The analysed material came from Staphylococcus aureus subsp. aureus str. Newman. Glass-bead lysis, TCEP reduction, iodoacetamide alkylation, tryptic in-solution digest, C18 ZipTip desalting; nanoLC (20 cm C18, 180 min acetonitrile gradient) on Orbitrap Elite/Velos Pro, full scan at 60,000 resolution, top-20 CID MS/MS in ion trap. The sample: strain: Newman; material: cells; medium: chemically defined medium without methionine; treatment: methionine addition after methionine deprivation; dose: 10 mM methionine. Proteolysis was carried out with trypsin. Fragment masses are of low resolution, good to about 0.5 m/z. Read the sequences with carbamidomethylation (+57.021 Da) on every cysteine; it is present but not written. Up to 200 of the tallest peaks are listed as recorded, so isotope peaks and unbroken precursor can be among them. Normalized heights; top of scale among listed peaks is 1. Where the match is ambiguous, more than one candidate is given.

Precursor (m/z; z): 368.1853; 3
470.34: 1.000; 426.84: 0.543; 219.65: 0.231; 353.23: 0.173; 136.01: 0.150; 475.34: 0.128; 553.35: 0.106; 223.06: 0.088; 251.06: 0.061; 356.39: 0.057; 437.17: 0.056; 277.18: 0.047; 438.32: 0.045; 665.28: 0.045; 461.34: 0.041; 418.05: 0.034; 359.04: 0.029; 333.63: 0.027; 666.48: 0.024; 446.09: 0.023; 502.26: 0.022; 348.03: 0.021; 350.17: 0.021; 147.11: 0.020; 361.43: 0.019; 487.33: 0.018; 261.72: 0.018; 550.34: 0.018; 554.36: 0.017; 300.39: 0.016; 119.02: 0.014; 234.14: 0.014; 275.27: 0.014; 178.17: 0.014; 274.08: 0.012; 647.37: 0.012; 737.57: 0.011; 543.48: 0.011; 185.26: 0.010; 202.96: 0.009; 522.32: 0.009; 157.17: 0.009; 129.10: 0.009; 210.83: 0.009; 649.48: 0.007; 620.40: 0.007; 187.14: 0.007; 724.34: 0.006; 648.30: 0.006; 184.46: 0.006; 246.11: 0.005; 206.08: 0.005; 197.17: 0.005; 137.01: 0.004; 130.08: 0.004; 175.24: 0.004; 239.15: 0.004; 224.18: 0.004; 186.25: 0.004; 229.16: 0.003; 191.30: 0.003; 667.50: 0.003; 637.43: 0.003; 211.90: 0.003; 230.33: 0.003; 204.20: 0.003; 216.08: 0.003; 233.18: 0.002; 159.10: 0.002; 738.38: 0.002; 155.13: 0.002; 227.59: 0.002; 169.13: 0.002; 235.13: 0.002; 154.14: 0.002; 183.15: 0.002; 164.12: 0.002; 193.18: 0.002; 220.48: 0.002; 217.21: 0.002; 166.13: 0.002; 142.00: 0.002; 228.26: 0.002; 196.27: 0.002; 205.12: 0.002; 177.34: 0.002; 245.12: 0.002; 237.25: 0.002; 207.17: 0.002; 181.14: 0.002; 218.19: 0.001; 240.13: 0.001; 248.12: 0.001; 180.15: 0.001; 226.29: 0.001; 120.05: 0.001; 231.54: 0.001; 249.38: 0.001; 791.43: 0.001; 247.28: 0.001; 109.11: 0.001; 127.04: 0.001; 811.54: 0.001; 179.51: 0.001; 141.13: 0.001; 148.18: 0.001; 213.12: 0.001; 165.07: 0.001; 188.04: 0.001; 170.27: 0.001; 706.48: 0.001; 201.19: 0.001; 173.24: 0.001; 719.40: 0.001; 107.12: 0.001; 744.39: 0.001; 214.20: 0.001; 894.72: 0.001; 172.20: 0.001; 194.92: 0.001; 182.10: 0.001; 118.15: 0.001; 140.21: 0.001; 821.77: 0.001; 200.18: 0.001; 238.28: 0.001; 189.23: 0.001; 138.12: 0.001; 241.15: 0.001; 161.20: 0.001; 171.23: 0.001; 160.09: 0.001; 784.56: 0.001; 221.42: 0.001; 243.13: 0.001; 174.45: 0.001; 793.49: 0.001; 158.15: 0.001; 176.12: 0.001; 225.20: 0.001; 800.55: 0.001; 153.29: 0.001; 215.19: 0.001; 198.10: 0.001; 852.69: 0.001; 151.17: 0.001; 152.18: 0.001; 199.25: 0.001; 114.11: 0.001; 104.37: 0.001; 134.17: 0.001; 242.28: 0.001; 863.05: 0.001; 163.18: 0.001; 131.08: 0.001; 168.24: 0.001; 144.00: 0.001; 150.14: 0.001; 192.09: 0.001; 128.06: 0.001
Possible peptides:
1. YSDAIDYKK: 0.99
Calculated mass: 1101.5342 Da
Precursor mass error: -0.2 ppm
Cleavages seen: 6 of 8
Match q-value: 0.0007
Neutral mass: 1101.534 Da
Peak identities: 470.34: y8^2; 426.84: y7^2; 136.01: imm(Y); 553.35: y4; 223.06: a2 or y5^3; 251.06: b2; 437.17: b4; 277.18: y4^2; 665.28: b6; 461.34: y8-18^2; 348.03: b3-18; 147.11: y1; 554.36: y4 M+1